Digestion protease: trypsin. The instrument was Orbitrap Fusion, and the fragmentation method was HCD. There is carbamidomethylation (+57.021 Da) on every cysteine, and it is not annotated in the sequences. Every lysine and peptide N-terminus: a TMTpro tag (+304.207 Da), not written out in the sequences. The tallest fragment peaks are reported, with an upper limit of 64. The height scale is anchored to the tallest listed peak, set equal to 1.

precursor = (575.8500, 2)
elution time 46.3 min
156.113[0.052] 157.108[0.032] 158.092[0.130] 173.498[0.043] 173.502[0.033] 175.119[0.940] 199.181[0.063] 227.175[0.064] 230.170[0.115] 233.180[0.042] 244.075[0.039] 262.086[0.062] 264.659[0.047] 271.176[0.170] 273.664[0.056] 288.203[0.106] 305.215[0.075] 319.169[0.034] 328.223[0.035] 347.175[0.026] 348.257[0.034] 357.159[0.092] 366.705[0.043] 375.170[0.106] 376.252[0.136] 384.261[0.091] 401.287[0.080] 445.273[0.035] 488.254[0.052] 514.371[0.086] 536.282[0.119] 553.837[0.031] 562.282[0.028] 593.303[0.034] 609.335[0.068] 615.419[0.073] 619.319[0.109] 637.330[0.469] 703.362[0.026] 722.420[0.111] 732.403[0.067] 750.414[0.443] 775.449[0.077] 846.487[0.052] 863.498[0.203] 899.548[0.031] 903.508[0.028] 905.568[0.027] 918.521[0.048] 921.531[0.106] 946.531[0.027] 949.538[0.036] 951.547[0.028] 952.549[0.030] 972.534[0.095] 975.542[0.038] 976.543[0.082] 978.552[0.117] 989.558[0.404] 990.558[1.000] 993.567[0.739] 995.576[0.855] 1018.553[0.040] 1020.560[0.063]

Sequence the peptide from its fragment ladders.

For the precursor at m/z 575.8500 in charge state 2+, the neutral mass is 1149.685 Da.

y ladder as read from the C-terminus, with water plus a proton (19.018) as the base:
y1 175.119: +156.101 = R
y2 288.203: +113.084 = L/I
y3 401.287: +113.084 = L/I
y4 514.371: +113.084 = L/I
y5 615.419: +101.048 = T
y6 775.449: +160.030 = C(+57.02)
Subtract the last y ion from the whole peptide (MH+): 375.24 = A with the terminal +304.21

Start at 1.007 (a proton) and follow the b series from the N-terminus:
b1 376.252: +375.245 = A with the terminal +304.21
b2 536.282: +160.030 = C(+57.02)
b3 637.330: +101.048 = T
b4 750.414: +113.084 = L/I
b5 863.498: +113.084 = L/I
From the final b ion to the full peptide (MH+, water subtracted): 269.18 = a mass that would fit L/I + R

Peptide: ACTILLR | calculated mass: 1149.686 Da. Telling L from I takes more than these masses.

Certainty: 99%
Fragment annotation: y1-18 (157.108), y1-17 (158.092), y1 (175.119), y2-17 (271.176), y2 (288.203), tag ion (305.215), internal TIL (328.223), a1 (348.257), internal CTI-18 (357.159), internal CTI (375.170), b1 (376.252), y3-17 (384.261), y3 (401.287), internal CTIL (488.254), y4 (514.371), b2 (536.282), a3 (609.335), y5 (615.419), b3-18 (619.319), b3 (637.330), a4 (722.420), b4-18 (732.403), b4 (750.414), y6 (775.449), b5 (863.498)